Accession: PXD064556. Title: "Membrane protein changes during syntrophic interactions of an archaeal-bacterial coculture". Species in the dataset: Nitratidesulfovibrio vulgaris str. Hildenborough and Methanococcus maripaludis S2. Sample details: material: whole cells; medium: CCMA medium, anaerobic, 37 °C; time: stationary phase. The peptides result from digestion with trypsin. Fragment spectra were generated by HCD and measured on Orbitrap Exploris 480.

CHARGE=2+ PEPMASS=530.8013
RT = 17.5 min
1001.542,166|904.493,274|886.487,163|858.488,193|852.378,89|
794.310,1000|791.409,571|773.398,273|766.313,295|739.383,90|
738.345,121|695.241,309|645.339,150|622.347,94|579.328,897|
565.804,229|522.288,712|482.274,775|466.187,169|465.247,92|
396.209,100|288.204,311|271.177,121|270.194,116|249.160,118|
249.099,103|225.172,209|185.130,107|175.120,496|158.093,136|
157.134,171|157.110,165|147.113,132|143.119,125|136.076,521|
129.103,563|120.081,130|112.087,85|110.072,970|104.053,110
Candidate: RLPDYQLR
Chance of being right: 0.99
Mods: none; Calculated monoisotopic mass: 1059.5825 Da; Species: Nitratidesulfovibrio vulgaris; Precursor neutral mass: 1059.588 Da
Peaks accounted for:
y1	175.12
y2	288.20
y4	579.33
y6	791.41
y6^2+	396.21
y7	904.49
b2	270.19
b4	482.27
b5	645.34
b6	773.40
b7	886.49
y1-H2O	157.11
y1-NH3	158.09
y2-NH3	271.18
b4-NH3	465.25
a7	858.49
precursor-NH3^2+	522.29
imm(R-NH3)	112.09
imm(Y)	136.08